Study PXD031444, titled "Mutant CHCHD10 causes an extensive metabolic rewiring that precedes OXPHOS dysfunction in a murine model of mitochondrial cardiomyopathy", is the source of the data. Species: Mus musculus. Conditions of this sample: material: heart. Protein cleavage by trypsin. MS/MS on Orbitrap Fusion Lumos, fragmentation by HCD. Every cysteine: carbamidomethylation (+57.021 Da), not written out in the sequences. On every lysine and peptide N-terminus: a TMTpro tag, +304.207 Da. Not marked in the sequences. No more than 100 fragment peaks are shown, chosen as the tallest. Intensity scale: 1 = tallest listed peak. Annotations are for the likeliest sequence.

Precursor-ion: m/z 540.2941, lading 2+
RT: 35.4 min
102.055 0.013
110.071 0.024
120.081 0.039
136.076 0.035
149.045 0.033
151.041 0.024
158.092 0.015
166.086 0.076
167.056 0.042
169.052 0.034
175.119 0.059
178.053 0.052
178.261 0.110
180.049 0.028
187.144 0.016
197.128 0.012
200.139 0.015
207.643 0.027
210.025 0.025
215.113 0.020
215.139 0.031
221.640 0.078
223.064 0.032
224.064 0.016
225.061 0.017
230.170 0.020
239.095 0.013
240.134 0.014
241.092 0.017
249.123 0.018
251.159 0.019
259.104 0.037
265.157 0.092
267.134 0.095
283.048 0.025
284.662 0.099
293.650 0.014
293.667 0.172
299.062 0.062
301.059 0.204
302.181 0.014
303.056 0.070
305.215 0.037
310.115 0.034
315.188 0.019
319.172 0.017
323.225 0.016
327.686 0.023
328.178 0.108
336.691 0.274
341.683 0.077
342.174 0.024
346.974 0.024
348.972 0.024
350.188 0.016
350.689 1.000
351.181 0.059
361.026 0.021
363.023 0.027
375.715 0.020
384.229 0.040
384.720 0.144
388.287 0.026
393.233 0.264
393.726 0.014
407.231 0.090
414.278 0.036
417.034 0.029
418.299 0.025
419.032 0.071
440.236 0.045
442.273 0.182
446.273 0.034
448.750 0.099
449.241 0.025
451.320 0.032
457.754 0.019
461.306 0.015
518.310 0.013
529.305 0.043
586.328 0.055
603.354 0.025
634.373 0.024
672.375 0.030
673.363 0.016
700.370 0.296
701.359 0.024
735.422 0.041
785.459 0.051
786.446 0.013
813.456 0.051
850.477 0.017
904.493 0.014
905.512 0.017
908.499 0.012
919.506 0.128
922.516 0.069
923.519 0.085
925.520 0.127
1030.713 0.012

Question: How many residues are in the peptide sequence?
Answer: The peptide has 7 residues.

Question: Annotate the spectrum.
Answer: 166.086 is y1 | 267.134 is y2 | 442.273 is b1 | 529.305 is b2 | 586.328 is b3 | 700.370 is b4 | 350.689 is b4++ | 813.456 is b5 | 407.231 is b5++ | 457.754 is b6++ | 249.123 is y2-H2O | 341.683 is b4-H2O++ | 342.174 is b4-NH3++ | 448.750 is b6-H2O++ | 449.241 is b6-NH3++ | 414.278 is a1 | 672.375 is a4 | 785.459 is a5 | 241.092 is internal SGN-H2O | 259.104 is internal SGN | 110.071 is Imm-H | 120.081 is Imm-F | 305.215 is whole tag

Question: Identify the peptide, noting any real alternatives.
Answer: HSGNITF (prob. 0.95)

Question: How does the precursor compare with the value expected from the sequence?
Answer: Error in ppm: +0.4 (calculated m/z 540.2939).

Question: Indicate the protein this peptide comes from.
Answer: Large ribosomal subunit protein uL11 (Rpl12, P35979), residues 100 to 106.

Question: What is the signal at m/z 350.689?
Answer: You are looking at b4++ at m/z 350.689, which corresponds to the first 4 residues (HSGN), charge 2+.

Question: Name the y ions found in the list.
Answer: y1 and y2.